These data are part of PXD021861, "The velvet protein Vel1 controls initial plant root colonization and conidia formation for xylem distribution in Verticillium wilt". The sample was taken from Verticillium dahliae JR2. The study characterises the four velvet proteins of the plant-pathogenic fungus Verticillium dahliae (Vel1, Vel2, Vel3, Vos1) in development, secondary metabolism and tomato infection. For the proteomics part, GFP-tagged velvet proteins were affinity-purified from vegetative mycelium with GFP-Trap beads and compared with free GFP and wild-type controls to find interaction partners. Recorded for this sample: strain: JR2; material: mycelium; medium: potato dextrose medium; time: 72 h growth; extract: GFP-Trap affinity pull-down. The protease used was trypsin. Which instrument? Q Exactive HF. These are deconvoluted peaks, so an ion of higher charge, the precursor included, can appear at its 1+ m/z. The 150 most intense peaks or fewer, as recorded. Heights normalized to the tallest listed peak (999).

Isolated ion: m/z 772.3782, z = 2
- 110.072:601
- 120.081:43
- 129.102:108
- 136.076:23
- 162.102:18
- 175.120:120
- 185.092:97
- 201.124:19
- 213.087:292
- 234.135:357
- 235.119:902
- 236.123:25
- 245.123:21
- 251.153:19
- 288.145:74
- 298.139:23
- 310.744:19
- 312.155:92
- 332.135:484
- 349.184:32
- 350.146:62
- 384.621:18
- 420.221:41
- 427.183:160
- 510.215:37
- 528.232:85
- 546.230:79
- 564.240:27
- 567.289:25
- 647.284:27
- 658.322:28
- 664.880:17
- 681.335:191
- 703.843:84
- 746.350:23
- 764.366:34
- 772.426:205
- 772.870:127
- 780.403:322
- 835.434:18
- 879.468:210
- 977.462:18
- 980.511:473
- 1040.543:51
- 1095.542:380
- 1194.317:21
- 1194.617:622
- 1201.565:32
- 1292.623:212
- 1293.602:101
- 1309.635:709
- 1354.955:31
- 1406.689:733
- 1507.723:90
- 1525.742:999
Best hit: HPDVDTVVNFASSR
ID confidence: very strong, 99%
Calculated mass: 1542.7427 Da; Precursor error: -0.5 ppm; Explained intensity: 75%; Taxon: Verticillium dahliae; Neutral mass: 1542.742 Da
Assigned peaks:
- 110.07: immonium H
- 120.08: immonium F
- 175.12: y1
- 185.09: internal PD-CO
- 201.12: internal TV
- 213.09: internal PD
- 235.12: b2
- 236.12: b2 iso1
- 245.12: y2-NH3
- 312.16: internal PDV
- 332.14: b3-H2O
- 349.18: y3
- 350.15: b3
- 420.22: y4
- 427.18: internal PDVD
- 528.23: internal PDVDT
- 546.23: b5-H2O
- 564.24: b5
- 567.29: y5
- 647.28: b6-H2O
- 681.34: y6
- 703.84: y13 2+
- 746.35: b7-H2O
- 764.37: b7
- 780.40: y7
- 879.47: y8
- 977.46: b9
- 980.51: y9
- 1095.54: y10
- 1194.62: y11
- 1292.62: y12-NH3
- 1309.64: y12
- 1406.69: y13